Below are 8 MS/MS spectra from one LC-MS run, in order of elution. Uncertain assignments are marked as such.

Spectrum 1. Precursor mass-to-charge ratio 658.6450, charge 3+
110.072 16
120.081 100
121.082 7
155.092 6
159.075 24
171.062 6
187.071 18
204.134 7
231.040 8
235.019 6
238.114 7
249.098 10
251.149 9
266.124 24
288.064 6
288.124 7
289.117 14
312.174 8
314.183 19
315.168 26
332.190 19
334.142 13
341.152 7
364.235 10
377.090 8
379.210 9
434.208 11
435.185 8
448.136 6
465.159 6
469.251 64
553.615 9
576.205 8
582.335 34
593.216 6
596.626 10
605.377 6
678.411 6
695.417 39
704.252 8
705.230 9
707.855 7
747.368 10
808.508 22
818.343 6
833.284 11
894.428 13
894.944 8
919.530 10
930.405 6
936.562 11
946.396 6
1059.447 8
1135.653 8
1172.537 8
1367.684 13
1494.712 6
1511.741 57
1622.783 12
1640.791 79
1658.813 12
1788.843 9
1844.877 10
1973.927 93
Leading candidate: DAFPC[+305.0682]AQQLLIHQGK, strong, 85%
Modifications: glutathionylation on C5 | Elemental formula: C84H132N24O27S2 | Neutral mass: 1972.913 Da
Peak identities:
110.072 16 imm. H
120.081 100 imm. F
121.082 7 unknown
155.092 6 unknown
159.075 24 a2+
171.062 6 unknown
187.071 18 b2+
204.134 7 y2+
231.040 8 unknown
235.019 6 unknown
238.114 7 unknown
249.098 10 unknown
251.149 9 internal IH
266.124 24 internal HQ
288.064 6 unknown
288.124 7 unknown
289.117 14 unknown
312.174 8 unknown
314.183 19 y3-H2O+
315.168 26 y3-NH3+
332.190 19 y3+
334.142 13 b3+
341.152 7 unknown
364.235 10 internal LIH
377.090 8 unknown
379.210 9 internal IHQ
434.208 11 unknown
435.185 8 unknown
448.136 6 unknown
465.159 6 unknown
469.251 64 y4+
553.615 9 unknown
576.205 8 unknown
582.335 34 y5+
593.216 6 unknown
596.626 10 y13+++
605.377 6 unknown
678.411 6 unknown
695.417 39 y6+
704.252 8 unknown
705.230 9 internal PC[+305.0682]AQ
707.855 7 unknown
747.368 10 unknown
808.508 22 y7+
818.343 6 unknown
833.284 11 internal PC[+305.0682]AQQ
894.428 13 y13++
894.944 8 unknown
919.530 10 y8-NH3+
930.405 6 unknown
936.562 11 y8+
946.396 6 unknown
1059.447 8 unknown
1135.653 8 y10+
1172.537 8 unknown
1367.684 13 unknown
1494.712 6 unknown
1511.741 57 unknown
1622.783 12 unknown
1640.791 79 y12+
1658.813 12 unknown
1788.843 9 unknown
1844.877 10 unknown
1973.927 93 precursor+

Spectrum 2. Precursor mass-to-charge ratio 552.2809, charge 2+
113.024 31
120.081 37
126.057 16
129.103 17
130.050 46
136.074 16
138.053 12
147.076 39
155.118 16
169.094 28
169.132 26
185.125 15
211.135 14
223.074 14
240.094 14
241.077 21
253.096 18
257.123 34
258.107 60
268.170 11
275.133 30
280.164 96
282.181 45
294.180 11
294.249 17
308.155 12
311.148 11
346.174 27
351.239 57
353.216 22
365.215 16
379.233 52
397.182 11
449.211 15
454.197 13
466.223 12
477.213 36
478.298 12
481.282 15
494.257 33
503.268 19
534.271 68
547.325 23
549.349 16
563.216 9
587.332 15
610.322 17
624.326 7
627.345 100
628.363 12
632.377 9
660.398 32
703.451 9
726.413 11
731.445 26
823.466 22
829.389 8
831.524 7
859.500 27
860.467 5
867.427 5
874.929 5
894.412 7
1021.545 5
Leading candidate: S[+79.9663]LPVPALAQQ, very strong, 99%
Modifications: phosphorylation on S1 | Elemental formula: C46H79N12O17P | Neutral mass: 1102.547 Da
Peak identities:
113.024 31 unknown
120.081 37 unknown
126.057 16 unknown
129.103 17 unknown
130.050 46 y1-NH3+
136.074 16 unknown
138.053 12 unknown
147.076 39 y1+
155.118 16 unknown
169.094 28 unknown
169.132 26 unknown
185.125 15 unknown
211.135 14 unknown
223.074 14 unknown
240.094 14 unknown
241.077 21 unknown
253.096 18 a2+
257.123 34 y2-H2O+
258.107 60 y2-NH3+
268.170 11 unknown
275.133 30 y2+
280.164 96 b3-H3PO4+
282.181 45 internal PAL
294.180 11 internal PVP
294.249 17 unknown
308.155 12 unknown
311.148 11 unknown
346.174 27 y3+
351.239 57 unknown
353.216 22 internal PALA
365.215 16 internal PVPA
379.233 52 b4-H3PO4+
397.182 11 unknown
449.211 15 unknown
454.197 13 unknown
466.223 12 unknown
477.213 36 b4+
478.298 12 unknown
481.282 15 unknown
494.257 33 unknown
503.268 19 unknown
534.271 68 unknown
547.325 23 b6-H3PO4+
549.349 16 unknown
563.216 9 unknown
587.332 15 unknown
610.322 17 y6-NH3+
624.326 7 unknown
627.345 100 y6+
628.363 12 unknown
632.377 9 unknown
660.398 32 unknown
703.451 9 unknown
726.413 11 y7+
731.445 26 b8-H3PO4+
823.466 22 y8+
829.389 8 unknown
831.524 7 unknown
859.500 27 b9-H3PO4+
860.467 5 unknown
867.427 5 unknown
874.929 5 unknown
894.412 7 unknown
1021.545 5 unknown

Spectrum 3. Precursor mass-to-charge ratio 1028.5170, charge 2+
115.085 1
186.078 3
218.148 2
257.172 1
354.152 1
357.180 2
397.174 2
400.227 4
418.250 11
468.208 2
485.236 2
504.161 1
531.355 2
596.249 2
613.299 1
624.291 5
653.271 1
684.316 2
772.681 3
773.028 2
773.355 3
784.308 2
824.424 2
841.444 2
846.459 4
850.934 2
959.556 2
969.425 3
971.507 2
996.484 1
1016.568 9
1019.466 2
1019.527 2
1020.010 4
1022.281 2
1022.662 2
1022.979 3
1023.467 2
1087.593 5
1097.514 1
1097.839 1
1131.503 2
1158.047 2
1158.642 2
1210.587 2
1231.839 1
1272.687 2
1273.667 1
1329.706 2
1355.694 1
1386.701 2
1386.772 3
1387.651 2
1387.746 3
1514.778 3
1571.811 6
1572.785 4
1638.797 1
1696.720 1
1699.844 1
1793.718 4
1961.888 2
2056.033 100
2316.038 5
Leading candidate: N[+0.9840]GLAQGQGGNAAGIDEALTVAK, strong, 85%
Modifications: deamidation on N1 | Elemental formula: C85H142N26O33 | Neutral mass: 2055.019 Da
Peak identities:
115.085 1 unknown
186.078 3 unknown
218.148 2 y2+
257.172 1 unknown
354.152 1 unknown
357.180 2 b4+
397.174 2 unknown
400.227 4 unknown
418.250 11 unknown
468.208 2 b5-NH3+
485.236 2 b5+
504.161 1 unknown
531.355 2 y5+
596.249 2 unknown
613.299 1 unknown
624.291 5 unknown
653.271 1 unknown
684.316 2 unknown
772.681 3 unknown
773.028 2 unknown
773.355 3 unknown
784.308 2 unknown
824.424 2 unknown
841.444 2 y18-H2O++
846.459 4 y8+
850.934 2 unknown
959.556 2 y9+
969.425 3 b11+
971.507 2 unknown
996.484 1 unknown
1016.568 9 y10+
1019.466 2 unknown
1019.527 2 precursor-H2O++
1020.010 4 precursor-NH3++
1022.281 2 unknown
1022.662 2 unknown
1022.979 3 unknown
1023.467 2 b12-NH3+
1087.593 5 y11+
1097.514 1 b13+
1097.839 1 unknown
1131.503 2 unknown
1158.047 2 unknown
1158.642 2 y12+
1210.587 2 b14+
1231.839 1 unknown
1272.687 2 y13+
1273.667 1 unknown
1329.706 2 y14+
1355.694 1 unknown
1386.701 2 y15+
1386.772 3 unknown
1387.651 2 unknown
1387.746 3 unknown
1514.778 3 y16+
1571.811 6 y17+
1572.785 4 unknown
1638.797 1 b18+
1696.720 1 unknown
1699.844 1 y18+
1793.718 4 unknown
1961.888 2 unknown
2056.033 100 precursor+
2316.038 5 unknown

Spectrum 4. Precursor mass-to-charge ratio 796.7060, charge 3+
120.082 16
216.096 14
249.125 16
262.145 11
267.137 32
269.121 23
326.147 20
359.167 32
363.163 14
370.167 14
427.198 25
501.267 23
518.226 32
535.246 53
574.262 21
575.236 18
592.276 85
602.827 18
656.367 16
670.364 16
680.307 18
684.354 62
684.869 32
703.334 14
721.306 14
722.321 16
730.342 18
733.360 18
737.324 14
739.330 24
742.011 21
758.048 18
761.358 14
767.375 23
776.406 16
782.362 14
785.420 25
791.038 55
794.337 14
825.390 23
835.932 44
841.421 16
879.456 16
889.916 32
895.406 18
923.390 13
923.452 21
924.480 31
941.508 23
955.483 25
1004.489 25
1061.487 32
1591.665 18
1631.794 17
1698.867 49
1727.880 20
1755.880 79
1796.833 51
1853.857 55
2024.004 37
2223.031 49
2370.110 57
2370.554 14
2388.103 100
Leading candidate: RSDAILERPPS[+79.9663]YPSFGPGNTF, very strong, 99%
Modifications: phosphorylation on S11 | Elemental formula: C104H155N28O35P | Neutral mass: 2387.096 Da
Peak identities:
120.082 16 imm. F
216.096 14 internal NT
249.125 16 y2-H2O+
262.145 11 unknown
267.137 32 y2+
269.121 23 unknown
326.147 20 internal GPGN
359.167 32 b3+
363.163 14 y3-H2O+
370.167 14 unknown
427.198 25 unknown
501.267 23 unknown
518.226 32 y5-NH3+
535.246 53 y5+
574.262 21 y6-H2O+
575.236 18 y6-NH3+
592.276 85 y6+
602.827 18 b11-H3PO4++
656.367 16 b6+
670.364 16 unknown
680.307 18 unknown
684.354 62 b12-H3PO4++
684.869 32 unknown
703.334 14 unknown
721.306 14 unknown
722.321 16 y7-NH3+
730.342 18 unknown
733.360 18 b12++
737.324 14 unknown
739.330 24 y7+
742.011 21 unknown
758.048 18 unknown
761.358 14 unknown
767.375 23 unknown
776.406 16 b14-H3PO4++
782.362 14 unknown
785.420 25 b7+
791.038 55 precursor-NH3+++
794.337 14 unknown
825.390 23 b14++
835.932 44 unknown
841.421 16 unknown
879.456 16 unknown
889.916 32 b15-H2O++
895.406 18 unknown
923.390 13 unknown
923.452 21 unknown
924.480 31 b8-NH3+
941.508 23 b8+
955.483 25 b18-H3PO4++
1004.489 25 b18++
1061.487 32 b19++
1591.665 18 unknown
1631.794 17 unknown
1698.867 49 b15-H3PO4+
1727.880 20 unknown
1755.880 79 b16-H3PO4+
1796.833 51 b15+
1853.857 55 b16+
2024.004 37 b19-H3PO4+
2223.031 49 b20+
2370.110 57 unknown
2370.554 14 unknown
2388.103 100 precursor+

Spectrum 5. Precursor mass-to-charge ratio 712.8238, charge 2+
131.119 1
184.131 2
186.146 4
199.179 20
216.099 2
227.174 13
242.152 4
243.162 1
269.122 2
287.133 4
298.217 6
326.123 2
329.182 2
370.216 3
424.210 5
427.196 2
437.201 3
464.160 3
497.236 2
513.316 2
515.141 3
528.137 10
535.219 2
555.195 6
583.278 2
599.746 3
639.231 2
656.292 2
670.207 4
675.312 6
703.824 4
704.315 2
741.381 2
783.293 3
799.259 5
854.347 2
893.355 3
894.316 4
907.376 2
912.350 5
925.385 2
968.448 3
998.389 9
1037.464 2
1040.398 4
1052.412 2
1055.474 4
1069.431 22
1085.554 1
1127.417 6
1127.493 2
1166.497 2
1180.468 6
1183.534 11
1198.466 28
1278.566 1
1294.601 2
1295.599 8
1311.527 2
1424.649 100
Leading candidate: IIASQLDC[+305.0682]EK, strong, 85%
Modifications: glutathionylation on C8 | Elemental formula: C57H97N15O23S2 | Neutral mass: 1423.633 Da
Peak identities:
131.119 1 unknown
184.131 2 unknown
186.146 4 unknown
199.179 20 a2+
216.099 2 unknown
227.174 13 b2+
242.152 4 unknown
243.162 1 unknown
269.122 2 unknown
287.133 4 internal ASQ
298.217 6 b3+
326.123 2 unknown
329.182 2 internal SQL
370.216 3 unknown
424.210 5 unknown
427.196 2 unknown
437.201 3 unknown
464.160 3 unknown
497.236 2 unknown
513.316 2 unknown
515.141 3 unknown
528.137 10 unknown
535.219 2 unknown
555.195 6 unknown
583.278 2 unknown
599.746 3 y8++
639.231 2 unknown
656.292 2 y9++
670.207 4 unknown
675.312 6 unknown
703.824 4 precursor-H2O++
704.315 2 precursor-NH3++
741.381 2 unknown
783.293 3 unknown
799.259 5 y4+
854.347 2 unknown
893.355 3 unknown
894.316 4 y5-H2O+
907.376 2 unknown
912.350 5 y5+
925.385 2 unknown
968.448 3 unknown
998.389 9 unknown
1037.464 2 unknown
1040.398 4 y6+
1052.412 2 unknown
1055.474 4 unknown
1069.431 22 unknown
1085.554 1 unknown
1127.417 6 y7+
1127.493 2 unknown
1166.497 2 unknown
1180.468 6 y8-H2O+
1183.534 11 unknown
1198.466 28 y8+
1278.566 1 unknown
1294.601 2 unknown
1295.599 8 unknown
1311.527 2 unknown
1424.649 100 unknown

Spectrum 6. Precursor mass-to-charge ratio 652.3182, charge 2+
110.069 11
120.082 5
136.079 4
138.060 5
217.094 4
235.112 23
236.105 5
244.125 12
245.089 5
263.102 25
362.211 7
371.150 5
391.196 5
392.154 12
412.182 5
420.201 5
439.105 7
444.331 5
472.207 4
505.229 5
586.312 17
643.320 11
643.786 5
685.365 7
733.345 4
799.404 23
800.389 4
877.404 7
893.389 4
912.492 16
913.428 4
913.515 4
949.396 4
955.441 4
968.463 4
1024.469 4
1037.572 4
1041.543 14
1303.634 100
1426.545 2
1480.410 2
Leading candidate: DFELNVSHSQK, moderate, 75%
Neutral mass: 1302.622 Da
Peak identities:
110.069 11 imm. H
120.082 5 imm. F
136.079 4 unknown
138.060 5 unknown
217.094 4 unknown
235.112 23 a2+
236.105 5 unknown
244.125 12 unknown
245.089 5 b2-H2O+
263.102 25 b2+
362.211 7 unknown
371.150 5 unknown
391.196 5 y7-H2O++
392.154 12 unknown
412.182 5 unknown
420.201 5 unknown
439.105 7 unknown
444.331 5 unknown
472.207 4 unknown
505.229 5 b4+
586.312 17 unknown
643.320 11 precursor-H2O++
643.786 5 unknown
685.365 7 y6+
733.345 4 unknown
799.404 23 y7+
800.389 4 unknown
877.404 7 unknown
893.389 4 unknown
912.492 16 y8+
913.428 4 unknown
913.515 4 unknown
949.396 4 unknown
955.441 4 unknown
968.463 4 unknown
1024.469 4 unknown
1037.572 4 unknown
1041.543 14 y9+
1303.634 100 precursor+
1426.545 2 unknown
1480.410 2 unknown

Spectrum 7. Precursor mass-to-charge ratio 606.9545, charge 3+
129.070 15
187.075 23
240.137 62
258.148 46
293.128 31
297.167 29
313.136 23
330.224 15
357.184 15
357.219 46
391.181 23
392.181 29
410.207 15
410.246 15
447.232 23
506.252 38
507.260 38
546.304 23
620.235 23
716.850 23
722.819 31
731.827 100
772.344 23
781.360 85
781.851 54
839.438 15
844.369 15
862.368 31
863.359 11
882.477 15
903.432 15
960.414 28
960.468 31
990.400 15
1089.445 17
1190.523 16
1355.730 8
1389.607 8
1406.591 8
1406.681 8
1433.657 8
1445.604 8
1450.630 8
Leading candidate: GSIVGSQTGAVLC[+305.0682]GHK, very weak, 35%
Neutral mass: 1817.842 Da
Peak identities:
129.070 15 unknown
187.075 23 unknown
240.137 62 b3-H2O+
258.148 46 b3+
293.128 31 unknown
297.167 29 unknown
313.136 23 unknown
330.224 15 unknown
357.184 15 unknown
357.219 46 b4+
391.181 23 unknown
392.181 29 unknown
410.207 15 unknown
410.246 15 unknown
447.232 23 unknown
506.252 38 unknown
507.260 38 unknown
546.304 23 unknown
620.235 23 unknown
716.850 23 unknown
722.819 31 y12-H2O++
731.827 100 y12++
772.344 23 y13-H2O++
781.360 85 y13++
781.851 54 unknown
839.438 15 unknown
844.369 15 unknown
862.368 31 y5+
863.359 11 unknown
882.477 15 unknown
903.432 15 unknown
960.414 28 unknown
960.468 31 unknown
990.400 15 unknown
1089.445 17 unknown
1190.523 16 y9+
1355.730 8 unknown
1389.607 8 unknown
1406.591 8 unknown
1406.681 8 unknown
1433.657 8 unknown
1445.604 8 y12-NH3+
1450.630 8 unknown

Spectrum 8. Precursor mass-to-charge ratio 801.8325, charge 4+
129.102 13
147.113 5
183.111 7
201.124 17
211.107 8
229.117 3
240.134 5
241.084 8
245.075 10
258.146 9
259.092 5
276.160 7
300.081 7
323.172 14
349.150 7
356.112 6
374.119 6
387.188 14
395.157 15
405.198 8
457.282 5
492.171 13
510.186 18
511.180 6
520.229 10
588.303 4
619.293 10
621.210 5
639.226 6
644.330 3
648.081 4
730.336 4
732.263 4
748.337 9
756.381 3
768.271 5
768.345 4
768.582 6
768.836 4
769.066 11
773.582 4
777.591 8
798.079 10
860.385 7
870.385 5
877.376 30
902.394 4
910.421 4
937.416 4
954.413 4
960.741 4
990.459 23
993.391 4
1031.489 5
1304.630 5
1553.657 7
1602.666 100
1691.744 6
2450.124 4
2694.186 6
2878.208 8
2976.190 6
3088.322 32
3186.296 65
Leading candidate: SLC[+57.0215]WNC[+57.0215]REPGHMAGDC[+57.0215]PNEGIC[+57.0215]HTC[+57.0215]GK with an M+1 precursor, very weak, 25%; or SQDSDLKQYWM[+15.9949]PDSQC[+57.0215]KEC[+57.0215]YDC[+57.0215]SEK with an M+1 precursor, very weak, 20%
Neutral mass: 3203.301 Da (M+1 peak)
Peak identities, taking the likeliest candidate:
129.102 13 y1-H2O+
147.113 5 y1+
183.111 7 b2-H2O+
201.124 17 b2+
211.107 8 unknown
229.117 3 unknown
240.134 5 unknown
241.084 8 unknown
245.075 10 unknown
258.146 9 unknown
259.092 5 unknown
276.160 7 unknown
300.081 7 unknown
323.172 14 unknown
349.150 7 unknown
356.112 6 unknown
374.119 6 unknown
387.188 14 unknown
395.157 15 unknown
405.198 8 unknown
457.282 5 unknown
492.171 13 unknown
510.186 18 unknown
511.180 6 unknown
520.229 10 unknown
588.303 4 unknown
619.293 10 unknown
621.210 5 unknown
639.226 6 unknown
644.330 3 unknown
648.081 4 unknown
730.336 4 unknown
732.263 4 unknown
748.337 9 unknown
756.381 3 unknown
768.271 5 unknown
768.345 4 unknown
768.582 6 unknown
768.836 4 unknown
769.066 11 unknown
773.582 4 unknown
777.591 8 unknown
798.079 10 unknown
860.385 7 unknown
870.385 5 unknown
877.376 30 unknown
902.394 4 unknown
910.421 4 unknown
937.416 4 unknown
954.413 4 unknown
960.741 4 unknown
990.459 23 unknown
993.391 4 unknown
1031.489 5 unknown
1304.630 5 unknown
1553.657 7 unknown
1602.666 100 unknown
1691.744 6 unknown
2450.124 4 unknown
2694.186 6 unknown
2878.208 8 unknown
2976.190 6 unknown
3088.322 32 unknown
3186.296 65 unknown

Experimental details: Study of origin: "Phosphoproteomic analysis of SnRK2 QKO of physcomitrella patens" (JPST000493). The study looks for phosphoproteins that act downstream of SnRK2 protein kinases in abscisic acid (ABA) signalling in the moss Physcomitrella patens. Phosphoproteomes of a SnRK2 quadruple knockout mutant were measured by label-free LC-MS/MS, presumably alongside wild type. The sample: organism: Physcomitrella patens. Proteins were digested with trypsin. Instrument = TripleTOF 5600.